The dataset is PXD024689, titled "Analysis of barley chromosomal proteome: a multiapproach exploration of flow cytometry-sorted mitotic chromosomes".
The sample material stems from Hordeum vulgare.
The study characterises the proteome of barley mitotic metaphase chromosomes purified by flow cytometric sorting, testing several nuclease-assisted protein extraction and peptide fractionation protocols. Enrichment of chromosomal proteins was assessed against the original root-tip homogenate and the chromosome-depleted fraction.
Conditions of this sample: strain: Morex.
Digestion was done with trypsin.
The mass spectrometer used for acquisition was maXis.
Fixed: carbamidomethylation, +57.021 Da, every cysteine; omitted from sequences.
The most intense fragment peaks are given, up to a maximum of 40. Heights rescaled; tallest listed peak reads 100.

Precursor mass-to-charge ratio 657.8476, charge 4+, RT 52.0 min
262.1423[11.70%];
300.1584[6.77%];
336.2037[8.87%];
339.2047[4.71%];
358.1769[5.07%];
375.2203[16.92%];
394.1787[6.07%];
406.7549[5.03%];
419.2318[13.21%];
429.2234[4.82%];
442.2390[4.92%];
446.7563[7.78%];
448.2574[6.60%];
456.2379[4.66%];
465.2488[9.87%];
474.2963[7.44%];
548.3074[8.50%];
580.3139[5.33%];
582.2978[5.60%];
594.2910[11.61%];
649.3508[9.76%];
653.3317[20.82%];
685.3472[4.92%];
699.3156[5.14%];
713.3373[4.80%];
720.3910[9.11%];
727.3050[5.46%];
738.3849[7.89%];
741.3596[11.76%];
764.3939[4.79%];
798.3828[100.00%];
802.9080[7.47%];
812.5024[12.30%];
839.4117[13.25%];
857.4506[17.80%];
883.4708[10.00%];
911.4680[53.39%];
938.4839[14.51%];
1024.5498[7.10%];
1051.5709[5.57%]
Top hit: VVHEEFGILEGLM(ox)TTVHATTATQK
Conf.: 99%
Modified residues: oxidation on M13; Chemical formula: C115H186N30O38S; Calculated mass: 2627.3265 Da; Intensity explained: 63%; Bonds covered: 13 of 23; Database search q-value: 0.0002
Marked peaks: 548.3074 is y5, 649.3508 is y6, 720.3910 is y7, 857.4506 is y8, 653.3317 is y12^2+, 738.3849 is y14^2+, 802.9080 is y15^2+, 336.2037 is b3, 465.2488 is b4, 594.2910 is b5, 741.3596 is b6, 798.3828 is b7, 911.4680 is b8, 456.2379 is b8^2+, 1024.5498 is b9, 883.4708 is a8, 300.1584 is internal LEG